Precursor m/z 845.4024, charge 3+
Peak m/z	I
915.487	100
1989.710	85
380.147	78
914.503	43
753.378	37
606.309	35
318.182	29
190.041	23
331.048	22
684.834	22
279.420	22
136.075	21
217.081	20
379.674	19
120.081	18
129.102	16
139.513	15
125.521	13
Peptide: SEYVLYDLSSGNPNELFPTSSSK (prob. 0.60)
Peak assignments: 120.081 = imm F, 129.102 = y1-H2O, 136.075 = imm Y, 217.081 = b2, 380.147 = b3, 606.309 = y6, 753.378 = y7

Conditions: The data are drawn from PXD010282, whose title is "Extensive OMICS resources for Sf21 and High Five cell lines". The study covers Spodoptera frugiperda and Trichoplusia ni. Experimental condition: strain: High Five; material: cells; extract: tryptic peptides, high pH reversed-phase prefractionated; method: MaxQuant Andromeda peak list, HCD FTMS. Digestion of the proteins employed trypsin. The software merged each recognised isotope cluster into one peak at charge 1.